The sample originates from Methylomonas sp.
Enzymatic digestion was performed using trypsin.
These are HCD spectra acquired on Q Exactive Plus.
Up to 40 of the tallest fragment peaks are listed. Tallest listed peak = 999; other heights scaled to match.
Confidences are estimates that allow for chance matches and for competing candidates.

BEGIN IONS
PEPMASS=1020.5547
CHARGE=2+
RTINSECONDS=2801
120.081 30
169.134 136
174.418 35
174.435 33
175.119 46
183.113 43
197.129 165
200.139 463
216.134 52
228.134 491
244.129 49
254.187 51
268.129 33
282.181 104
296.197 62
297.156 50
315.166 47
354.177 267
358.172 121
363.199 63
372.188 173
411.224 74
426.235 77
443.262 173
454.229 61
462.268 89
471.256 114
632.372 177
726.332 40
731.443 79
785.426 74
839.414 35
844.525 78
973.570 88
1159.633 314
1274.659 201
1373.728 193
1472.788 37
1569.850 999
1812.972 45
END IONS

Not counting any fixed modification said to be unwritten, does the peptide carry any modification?
No reportable modification.

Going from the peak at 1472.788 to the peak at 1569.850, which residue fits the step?
Subtraction gives 97.062, which matches the residue mass of proline (P) (97.053).

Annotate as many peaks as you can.
169.134 is internal-VP-28, 175.119 is y1, 197.129 is internal-VP, 200.139 is a2, 228.134 is b2, 244.129 is internal-SGV, 296.197 is internal-VPV, 297.156 is b3-18, 315.166 is b3, 354.177 is b4-18, 363.199 is y3, 372.188 is b4, 411.224 is internal-PVVD, 443.262 is a5, 454.229 is b5-17, 462.268 is y4, 471.256 is b5, 632.372 is y6, 731.443 is y7, 785.426 is y15^2, 844.525 is y8, 973.570 is y9, 1159.633 is y11, 1274.659 is y12, 1373.728 is y13, 1472.788 is y14, 1569.850 is y15, 1812.972 is y18

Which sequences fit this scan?
NISGVPVVDGEELVGIVTSR
How sure: secure, 99%

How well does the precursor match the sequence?
Since the calculated m/z is 1020.5522, the error works out to +2.4 ppm.